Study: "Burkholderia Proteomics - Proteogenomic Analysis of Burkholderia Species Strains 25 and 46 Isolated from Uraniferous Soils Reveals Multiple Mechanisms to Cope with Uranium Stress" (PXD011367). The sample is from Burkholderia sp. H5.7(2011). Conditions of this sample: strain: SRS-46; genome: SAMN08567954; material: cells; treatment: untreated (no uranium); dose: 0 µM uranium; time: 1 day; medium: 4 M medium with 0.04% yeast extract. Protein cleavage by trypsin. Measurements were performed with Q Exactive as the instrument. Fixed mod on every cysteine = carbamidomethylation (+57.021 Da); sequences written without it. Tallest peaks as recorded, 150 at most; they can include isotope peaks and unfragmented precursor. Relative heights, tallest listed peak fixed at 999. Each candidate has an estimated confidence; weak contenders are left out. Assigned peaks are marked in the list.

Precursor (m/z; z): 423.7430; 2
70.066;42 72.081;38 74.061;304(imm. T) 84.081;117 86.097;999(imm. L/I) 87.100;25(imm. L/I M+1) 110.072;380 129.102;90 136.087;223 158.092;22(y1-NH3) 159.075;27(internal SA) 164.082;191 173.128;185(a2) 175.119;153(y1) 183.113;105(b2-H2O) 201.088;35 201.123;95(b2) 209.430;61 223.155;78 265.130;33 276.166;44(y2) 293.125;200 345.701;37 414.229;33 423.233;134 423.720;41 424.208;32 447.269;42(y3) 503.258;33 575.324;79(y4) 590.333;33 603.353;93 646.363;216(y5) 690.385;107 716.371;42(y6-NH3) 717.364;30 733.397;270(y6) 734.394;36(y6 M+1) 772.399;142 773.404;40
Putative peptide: ISAQK(carb)TR
Reliability: 0.90
Modifications: carbamylation on K5; Formula: C34H63N13O12; Calculated mass: 845.4719 Da; Intensity explained: 54%; Bonds covered: 6 of 6; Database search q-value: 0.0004; Neutral mass: 845.471 Da